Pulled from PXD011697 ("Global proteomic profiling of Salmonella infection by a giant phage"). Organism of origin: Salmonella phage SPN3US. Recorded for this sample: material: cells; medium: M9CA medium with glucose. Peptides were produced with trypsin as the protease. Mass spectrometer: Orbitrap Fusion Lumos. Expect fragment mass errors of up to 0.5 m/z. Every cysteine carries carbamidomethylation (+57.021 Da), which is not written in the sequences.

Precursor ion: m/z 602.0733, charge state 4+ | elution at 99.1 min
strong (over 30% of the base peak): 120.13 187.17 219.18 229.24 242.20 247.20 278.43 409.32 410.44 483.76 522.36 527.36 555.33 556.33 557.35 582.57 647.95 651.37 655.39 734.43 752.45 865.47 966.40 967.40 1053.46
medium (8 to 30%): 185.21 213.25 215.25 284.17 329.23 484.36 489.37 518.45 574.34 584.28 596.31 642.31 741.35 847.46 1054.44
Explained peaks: [(120.13, "imm F"), (219.18, "a2+"), (247.20, "b2+"), (284.17, "y2+"), (483.76, "y8++"), (527.36, "y4+"), (556.33, "b10++"), (584.28, "y15+++"), (642.31, "y5+"), (647.95, "y11++"), (655.39, "b6+"), (741.35, "y6+"), (966.40, "y8+"), (967.40, "y8+ isotope"), (1053.46, "y9+"), (1054.44, "y9+ isotope")]
Call: FVPPTLIETILQSPQVDNEHK
Confidence: 90%
Could also be: none found
Modifications: none; Elemental formula: C109H173N27O34; Mass error: +0.1 ppm; Intensity explained: 51%; Cleavages seen: 9 of 20; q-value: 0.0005; Measured neutral mass: 2404.264 Da; Residues whose order the peaks leave open: F1-V2, P3-L6, I7-I10, L11-Q12, P14-Q15, N18-E19, H20-K21